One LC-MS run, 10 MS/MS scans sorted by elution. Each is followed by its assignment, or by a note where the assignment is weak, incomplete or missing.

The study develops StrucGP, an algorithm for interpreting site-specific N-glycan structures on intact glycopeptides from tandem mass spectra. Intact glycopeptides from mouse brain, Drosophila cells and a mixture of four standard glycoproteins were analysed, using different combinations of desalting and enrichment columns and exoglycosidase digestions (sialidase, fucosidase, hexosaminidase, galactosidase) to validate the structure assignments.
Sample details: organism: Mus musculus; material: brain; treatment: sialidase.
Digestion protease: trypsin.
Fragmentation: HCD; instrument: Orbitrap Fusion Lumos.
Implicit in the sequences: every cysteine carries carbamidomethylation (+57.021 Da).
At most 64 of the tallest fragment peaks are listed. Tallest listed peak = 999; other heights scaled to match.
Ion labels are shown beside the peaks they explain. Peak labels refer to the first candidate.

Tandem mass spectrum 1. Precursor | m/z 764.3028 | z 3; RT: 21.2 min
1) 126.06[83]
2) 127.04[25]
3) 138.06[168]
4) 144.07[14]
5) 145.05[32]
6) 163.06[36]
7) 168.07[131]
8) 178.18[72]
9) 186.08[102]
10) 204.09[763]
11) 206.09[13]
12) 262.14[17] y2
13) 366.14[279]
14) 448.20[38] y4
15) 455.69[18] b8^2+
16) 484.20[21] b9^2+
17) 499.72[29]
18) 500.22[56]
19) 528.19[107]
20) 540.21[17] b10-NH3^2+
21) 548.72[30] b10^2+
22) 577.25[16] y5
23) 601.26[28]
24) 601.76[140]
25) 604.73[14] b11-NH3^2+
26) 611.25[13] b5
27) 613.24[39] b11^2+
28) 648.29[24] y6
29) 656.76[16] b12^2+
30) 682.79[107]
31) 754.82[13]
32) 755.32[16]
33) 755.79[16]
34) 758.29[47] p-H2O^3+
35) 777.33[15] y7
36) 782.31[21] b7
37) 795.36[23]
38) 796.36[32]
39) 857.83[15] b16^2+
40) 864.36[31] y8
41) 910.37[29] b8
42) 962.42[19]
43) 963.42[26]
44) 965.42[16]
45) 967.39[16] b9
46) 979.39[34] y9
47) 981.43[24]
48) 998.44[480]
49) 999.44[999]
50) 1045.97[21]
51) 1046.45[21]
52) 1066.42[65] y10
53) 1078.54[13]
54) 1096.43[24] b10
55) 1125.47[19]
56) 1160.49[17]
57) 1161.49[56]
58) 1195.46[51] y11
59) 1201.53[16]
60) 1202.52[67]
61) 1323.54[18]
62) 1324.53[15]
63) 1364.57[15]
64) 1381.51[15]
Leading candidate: HQ(+0.98)SEQGNQGQ(+0.98)ESDSEAEGEDK (45%) or HQSEQ(+0.98)GNQGQ(+0.98)ESDSEAEGEDK (35%) or another sequence or form (20%)

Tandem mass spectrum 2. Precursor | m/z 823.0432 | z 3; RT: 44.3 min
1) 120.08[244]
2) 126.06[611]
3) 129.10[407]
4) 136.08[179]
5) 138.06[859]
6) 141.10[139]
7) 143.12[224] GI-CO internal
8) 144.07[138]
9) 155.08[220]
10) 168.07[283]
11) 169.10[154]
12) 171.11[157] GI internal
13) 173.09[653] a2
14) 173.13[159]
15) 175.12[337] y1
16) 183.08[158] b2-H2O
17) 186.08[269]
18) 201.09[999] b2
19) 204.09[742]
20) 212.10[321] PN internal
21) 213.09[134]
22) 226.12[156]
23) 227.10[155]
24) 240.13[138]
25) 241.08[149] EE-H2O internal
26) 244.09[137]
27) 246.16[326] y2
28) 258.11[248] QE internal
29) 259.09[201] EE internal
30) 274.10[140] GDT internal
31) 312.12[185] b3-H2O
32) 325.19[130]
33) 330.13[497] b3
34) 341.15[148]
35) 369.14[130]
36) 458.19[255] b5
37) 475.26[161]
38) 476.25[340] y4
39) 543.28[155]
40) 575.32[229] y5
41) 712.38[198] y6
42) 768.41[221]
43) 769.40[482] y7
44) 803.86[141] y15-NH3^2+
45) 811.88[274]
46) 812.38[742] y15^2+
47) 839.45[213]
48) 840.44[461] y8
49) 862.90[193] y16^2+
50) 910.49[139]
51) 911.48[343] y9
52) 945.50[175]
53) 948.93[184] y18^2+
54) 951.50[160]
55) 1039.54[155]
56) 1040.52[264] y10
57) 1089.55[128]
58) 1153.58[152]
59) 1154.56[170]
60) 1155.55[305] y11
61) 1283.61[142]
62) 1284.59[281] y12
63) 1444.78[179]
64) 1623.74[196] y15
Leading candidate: AEEAGIGDTPNQEDQ(+0.98)AAGHVTQ(+0.98)AR (60%) or AEEAGIGDTPNQ(+0.98)EDQAAGHVTQ(+0.98)AR (20%) or AEEAGIGDTPN(+0.98)QEDQAAGHVTQ(+0.98)AR (15%)

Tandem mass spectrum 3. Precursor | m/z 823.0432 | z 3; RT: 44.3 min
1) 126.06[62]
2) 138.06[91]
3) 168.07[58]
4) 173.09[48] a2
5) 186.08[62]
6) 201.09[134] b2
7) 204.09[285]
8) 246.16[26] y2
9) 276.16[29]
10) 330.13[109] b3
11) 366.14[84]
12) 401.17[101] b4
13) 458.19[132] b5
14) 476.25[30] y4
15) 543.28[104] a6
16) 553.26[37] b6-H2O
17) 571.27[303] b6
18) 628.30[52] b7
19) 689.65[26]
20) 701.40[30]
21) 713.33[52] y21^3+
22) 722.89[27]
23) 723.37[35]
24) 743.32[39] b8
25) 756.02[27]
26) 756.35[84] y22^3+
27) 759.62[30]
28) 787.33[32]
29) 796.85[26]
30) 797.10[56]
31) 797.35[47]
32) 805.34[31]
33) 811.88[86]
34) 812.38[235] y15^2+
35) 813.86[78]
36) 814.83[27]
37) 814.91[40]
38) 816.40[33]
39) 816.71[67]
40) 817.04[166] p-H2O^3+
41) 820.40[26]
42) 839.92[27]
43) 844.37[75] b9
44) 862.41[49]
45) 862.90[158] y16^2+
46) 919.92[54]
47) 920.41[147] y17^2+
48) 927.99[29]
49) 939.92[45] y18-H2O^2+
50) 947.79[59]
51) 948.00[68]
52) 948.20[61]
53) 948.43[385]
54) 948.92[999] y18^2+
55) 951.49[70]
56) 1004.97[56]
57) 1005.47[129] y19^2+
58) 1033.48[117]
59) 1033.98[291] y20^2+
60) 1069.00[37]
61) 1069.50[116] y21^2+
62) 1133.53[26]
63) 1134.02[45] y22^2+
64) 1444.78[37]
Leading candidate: AEEAGIGDTPNQ(+0.98)EDQAAGHVTQ(+0.98)AR (30%) or AEEAGIGDTPNQEDQ(+0.98)AAGHVTQ(+0.98)AR (25%) or AEEAGIGDTPN(+0.98)QEDQAAGHVTQ(+0.98)AR (25%) or another sequence or form (20%)

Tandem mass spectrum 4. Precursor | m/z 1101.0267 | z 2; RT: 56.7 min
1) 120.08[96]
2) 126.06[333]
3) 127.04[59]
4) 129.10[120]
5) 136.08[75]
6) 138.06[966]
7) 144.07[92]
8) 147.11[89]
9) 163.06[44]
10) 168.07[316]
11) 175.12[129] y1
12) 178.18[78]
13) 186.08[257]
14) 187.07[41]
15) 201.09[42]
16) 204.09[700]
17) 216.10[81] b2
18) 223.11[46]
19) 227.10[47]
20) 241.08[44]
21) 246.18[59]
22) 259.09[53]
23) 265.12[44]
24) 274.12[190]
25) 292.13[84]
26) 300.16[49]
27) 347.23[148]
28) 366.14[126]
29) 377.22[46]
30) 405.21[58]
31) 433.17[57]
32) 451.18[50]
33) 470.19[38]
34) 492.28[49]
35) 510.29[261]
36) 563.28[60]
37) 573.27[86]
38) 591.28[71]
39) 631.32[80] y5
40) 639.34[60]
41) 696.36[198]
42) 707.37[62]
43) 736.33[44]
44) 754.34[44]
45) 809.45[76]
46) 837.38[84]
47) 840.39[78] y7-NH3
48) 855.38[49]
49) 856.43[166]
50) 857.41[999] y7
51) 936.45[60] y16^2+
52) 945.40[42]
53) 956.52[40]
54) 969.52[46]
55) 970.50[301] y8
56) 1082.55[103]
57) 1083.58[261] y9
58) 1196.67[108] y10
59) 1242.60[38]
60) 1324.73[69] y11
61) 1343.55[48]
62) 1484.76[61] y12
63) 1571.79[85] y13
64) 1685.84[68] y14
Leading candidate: NTNDANSCQIIIPQ(+0.98)NQVN(+0.98)R (40%) or NTNDANSCQIIIPQ(+0.98)NQ(+0.98)VNR (30%) or NTNDANSCQIIIPQ(+0.98)N(+0.98)QVNR (20%)

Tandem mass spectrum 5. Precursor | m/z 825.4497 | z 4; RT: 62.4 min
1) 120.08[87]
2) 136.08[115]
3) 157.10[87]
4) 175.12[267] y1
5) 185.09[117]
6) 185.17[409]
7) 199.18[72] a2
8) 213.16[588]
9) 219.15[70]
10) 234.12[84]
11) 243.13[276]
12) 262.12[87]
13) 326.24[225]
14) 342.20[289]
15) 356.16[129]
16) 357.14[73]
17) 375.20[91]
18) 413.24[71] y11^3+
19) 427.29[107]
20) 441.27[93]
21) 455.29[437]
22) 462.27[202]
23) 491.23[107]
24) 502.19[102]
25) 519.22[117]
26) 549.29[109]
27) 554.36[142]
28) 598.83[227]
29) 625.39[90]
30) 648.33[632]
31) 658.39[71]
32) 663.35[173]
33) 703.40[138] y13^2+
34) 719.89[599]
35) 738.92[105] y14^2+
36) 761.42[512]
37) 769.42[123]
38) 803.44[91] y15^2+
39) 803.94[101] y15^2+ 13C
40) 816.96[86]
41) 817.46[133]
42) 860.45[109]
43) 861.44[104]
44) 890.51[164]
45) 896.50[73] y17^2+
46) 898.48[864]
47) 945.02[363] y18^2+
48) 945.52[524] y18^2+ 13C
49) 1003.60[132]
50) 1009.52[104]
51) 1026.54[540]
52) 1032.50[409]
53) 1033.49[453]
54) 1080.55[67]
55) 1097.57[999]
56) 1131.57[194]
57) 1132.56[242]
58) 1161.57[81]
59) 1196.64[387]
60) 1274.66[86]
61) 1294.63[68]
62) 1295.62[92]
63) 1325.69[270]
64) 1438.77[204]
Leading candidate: ILAAQ(+0.98)AQLSAQGGAQPSVEAPAPPRPTATQLTR via the M+1 peak (30%) or ILAAQAQ(+0.98)LSAQGGAQPSVEAPAPPRPTATQLTR via the M+1 peak (30%) or another sequence or form (40%)

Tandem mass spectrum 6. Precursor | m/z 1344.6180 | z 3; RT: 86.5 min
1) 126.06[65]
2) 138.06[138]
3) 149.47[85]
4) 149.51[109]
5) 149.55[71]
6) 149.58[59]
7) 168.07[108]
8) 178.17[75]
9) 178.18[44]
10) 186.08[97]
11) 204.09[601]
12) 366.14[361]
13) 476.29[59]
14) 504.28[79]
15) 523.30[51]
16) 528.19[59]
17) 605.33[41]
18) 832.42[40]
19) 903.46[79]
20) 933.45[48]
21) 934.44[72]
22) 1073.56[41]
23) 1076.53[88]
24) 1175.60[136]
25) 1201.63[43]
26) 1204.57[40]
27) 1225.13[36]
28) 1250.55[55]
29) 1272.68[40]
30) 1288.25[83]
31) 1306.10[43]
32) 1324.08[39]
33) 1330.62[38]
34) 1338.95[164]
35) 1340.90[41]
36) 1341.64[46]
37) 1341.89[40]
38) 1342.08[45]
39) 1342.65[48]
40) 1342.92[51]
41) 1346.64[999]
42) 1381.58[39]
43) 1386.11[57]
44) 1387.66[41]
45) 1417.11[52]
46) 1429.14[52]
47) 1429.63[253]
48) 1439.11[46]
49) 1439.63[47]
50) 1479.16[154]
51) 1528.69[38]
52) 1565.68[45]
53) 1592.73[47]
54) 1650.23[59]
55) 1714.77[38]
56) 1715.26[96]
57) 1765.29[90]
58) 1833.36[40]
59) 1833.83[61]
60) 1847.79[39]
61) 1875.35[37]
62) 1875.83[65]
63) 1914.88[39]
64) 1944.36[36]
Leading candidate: unassigned

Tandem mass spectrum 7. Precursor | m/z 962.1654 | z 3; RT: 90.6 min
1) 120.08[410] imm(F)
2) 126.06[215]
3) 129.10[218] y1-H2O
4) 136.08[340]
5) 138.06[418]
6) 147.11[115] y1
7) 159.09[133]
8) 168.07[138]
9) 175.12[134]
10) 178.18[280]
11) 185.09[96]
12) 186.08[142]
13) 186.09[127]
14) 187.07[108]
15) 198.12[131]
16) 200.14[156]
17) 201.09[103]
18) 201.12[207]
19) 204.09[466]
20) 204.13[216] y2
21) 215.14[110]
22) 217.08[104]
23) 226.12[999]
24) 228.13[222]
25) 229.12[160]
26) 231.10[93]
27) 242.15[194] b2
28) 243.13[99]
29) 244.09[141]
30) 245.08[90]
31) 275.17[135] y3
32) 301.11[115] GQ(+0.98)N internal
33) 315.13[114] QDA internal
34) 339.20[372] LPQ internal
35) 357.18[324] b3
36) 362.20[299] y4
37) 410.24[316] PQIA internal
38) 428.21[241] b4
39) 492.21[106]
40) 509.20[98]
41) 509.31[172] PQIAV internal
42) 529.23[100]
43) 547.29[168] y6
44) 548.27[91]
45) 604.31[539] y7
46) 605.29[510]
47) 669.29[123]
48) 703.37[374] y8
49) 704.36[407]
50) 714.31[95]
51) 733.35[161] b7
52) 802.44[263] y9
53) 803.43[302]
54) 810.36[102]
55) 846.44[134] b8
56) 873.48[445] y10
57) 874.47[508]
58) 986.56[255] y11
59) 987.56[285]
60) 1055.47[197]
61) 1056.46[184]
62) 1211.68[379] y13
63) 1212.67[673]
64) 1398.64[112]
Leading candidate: LQDAFSAIGQ(+0.98)NADLDLPQIAVVGGQSAGK (35%) or LQDAFSAIGQN(+0.98)ADLDLPQIAVVGGQSAGK (35%) or LQDAFSAIGQNADLDLPQ(+0.98)IAVVGGQSAGK (15%) or LQDAFSAIGQNADLDLPQIAVVGGQSAGK via the M+1 peak (10%)

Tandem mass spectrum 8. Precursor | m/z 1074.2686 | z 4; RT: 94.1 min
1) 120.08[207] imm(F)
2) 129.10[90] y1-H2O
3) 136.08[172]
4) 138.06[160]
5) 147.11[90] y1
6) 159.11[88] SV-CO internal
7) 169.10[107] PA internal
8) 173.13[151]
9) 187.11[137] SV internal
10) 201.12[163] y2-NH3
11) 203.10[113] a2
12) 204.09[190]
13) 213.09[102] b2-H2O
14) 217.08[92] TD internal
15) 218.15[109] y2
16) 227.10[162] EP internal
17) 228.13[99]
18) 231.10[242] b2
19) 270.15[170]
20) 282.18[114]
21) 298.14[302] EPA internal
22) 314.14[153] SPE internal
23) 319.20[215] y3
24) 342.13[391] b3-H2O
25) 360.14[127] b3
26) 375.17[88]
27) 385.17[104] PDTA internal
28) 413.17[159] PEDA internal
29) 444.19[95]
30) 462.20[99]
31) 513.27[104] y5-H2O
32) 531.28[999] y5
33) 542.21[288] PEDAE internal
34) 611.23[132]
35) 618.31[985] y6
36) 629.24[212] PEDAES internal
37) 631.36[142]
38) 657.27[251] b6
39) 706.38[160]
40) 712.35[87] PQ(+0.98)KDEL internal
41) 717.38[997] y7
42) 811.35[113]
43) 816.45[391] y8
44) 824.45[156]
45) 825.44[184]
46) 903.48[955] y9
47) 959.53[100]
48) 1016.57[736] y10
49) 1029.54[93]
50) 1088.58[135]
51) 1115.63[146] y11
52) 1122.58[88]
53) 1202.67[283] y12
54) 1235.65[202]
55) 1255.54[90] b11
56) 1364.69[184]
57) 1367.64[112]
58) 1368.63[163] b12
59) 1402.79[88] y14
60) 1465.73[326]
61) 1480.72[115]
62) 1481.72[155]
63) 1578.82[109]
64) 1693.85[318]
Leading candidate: TQ(+0.98)EPAEPQ(+0.98)KDELLGFTDQSFSPEDAESLSVLSVVSPDTAK (45%) or TQ(+0.98)EPAEPQKDELLGFTDQSFSPEDAESLSVLSVVSPDTAK via the M+1 peak (25%) or TQ(+0.98)EPAEPQKDELLGFTDQ(+0.98)SFSPEDAESLSVLSVVSPDTAK (15%)

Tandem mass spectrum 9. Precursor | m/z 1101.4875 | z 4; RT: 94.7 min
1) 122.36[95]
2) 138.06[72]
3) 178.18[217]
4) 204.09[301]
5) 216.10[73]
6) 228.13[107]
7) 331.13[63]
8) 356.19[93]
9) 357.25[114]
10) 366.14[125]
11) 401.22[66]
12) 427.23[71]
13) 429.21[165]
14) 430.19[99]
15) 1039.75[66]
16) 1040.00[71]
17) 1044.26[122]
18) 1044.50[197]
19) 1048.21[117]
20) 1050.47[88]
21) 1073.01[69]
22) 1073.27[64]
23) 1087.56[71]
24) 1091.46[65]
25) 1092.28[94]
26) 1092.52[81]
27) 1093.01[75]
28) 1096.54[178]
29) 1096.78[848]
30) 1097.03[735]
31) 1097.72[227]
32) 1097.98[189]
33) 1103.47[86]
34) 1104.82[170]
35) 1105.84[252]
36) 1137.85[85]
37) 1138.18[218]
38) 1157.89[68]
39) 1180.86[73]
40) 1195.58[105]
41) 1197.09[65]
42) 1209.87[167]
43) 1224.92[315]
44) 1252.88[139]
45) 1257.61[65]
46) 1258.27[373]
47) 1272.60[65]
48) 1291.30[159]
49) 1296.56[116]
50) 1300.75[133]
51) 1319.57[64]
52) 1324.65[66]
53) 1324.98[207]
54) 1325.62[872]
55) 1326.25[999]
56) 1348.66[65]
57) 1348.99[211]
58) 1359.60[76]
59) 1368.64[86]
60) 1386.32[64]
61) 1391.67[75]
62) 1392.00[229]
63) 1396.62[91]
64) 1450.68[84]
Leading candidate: none found

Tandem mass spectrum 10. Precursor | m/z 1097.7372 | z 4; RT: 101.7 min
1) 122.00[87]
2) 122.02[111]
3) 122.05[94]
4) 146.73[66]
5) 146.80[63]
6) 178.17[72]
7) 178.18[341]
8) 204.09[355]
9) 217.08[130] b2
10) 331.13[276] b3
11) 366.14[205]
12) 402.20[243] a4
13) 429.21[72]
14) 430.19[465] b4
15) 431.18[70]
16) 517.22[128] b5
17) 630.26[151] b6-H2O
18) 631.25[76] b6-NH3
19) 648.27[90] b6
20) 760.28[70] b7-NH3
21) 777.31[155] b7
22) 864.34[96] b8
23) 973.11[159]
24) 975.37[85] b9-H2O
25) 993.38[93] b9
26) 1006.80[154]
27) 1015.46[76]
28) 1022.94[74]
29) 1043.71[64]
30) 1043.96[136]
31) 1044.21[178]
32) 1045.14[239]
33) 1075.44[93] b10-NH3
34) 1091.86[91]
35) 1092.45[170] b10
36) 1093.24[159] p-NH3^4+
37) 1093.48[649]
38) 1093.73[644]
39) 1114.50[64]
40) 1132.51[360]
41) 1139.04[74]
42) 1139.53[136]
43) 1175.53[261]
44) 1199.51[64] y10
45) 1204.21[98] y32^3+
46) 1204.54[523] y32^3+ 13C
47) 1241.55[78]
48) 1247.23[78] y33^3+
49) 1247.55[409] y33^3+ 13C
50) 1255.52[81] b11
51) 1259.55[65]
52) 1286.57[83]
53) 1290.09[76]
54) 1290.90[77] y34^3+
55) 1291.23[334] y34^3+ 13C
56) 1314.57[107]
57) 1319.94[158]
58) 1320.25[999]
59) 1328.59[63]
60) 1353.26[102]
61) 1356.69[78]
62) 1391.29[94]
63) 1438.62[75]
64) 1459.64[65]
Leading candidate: SQ(+0.98)NVSMESEVYDTPENIVHGSGSQLFDHVAECLGDFMEK via the M+1 peak (45%) or SQ(+0.98)NVSMESEVYDTPENIVHGSGSQ(+0.98)LFDHVAECLGDFMEK (35%) or SQ(+0.98)NVSMESEVYDTPEN(+0.98)IVHGSGSQLFDHVAECLGDFMEK (10%)